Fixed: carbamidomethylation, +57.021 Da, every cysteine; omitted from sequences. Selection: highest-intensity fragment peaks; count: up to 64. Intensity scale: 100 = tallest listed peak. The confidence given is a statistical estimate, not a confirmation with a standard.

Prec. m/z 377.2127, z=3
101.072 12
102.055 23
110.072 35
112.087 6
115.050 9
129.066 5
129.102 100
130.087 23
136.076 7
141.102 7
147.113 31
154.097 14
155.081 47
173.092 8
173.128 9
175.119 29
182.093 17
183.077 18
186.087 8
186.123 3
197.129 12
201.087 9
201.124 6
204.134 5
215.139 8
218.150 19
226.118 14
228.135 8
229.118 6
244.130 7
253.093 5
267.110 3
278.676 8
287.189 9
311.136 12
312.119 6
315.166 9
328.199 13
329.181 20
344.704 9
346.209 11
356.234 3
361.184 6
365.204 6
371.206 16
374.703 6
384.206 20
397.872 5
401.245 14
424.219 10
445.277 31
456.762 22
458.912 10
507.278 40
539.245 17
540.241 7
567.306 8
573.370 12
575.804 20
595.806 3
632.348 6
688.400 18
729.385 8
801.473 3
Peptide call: QAELDKVQAK
Assignment confidence: secure, 99%
Mods: none; Share of listed intensity explained: 60%; From protein: Dynein axonemal heavy chain 8 (DNAH8, Q96JB1); Protein positions: 3319-3328; Organism: Homo sapiens; Order taken from the database: Q1-E3
Annotation:
129.102  y1-H2O
445.277  y4
147.113  y1
102.055  imm E
130.087  y1-NH3
456.762  y8-H2O++
329.181  y3-NH3
384.206  b7-NH3++
218.150  y2
688.400  y6
183.077  b2-NH3
182.093  b2-H2O
539.245  b5-H2O
371.206  precursor-H2O+++
401.245  y7++
328.199  y3-H2O
573.370  y5
311.136  b3-H2O
101.072  a1
346.209  y3
424.219  b4-H2O
287.189  y5++
344.704  y6++
201.087  internal-AE
228.135  internal-VQ
173.092  internal-AE-CO
278.676  y5-NH3++
244.130  internal-DK
201.124  y2-NH3
312.119  b3-NH3
229.118  internal-LD
801.473  y7

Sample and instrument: The analysed material came from Homo sapiens. The sample: material: ejaculated spermatozoa. Digestion protease: trypsin. Note that fragmentation was by HCD.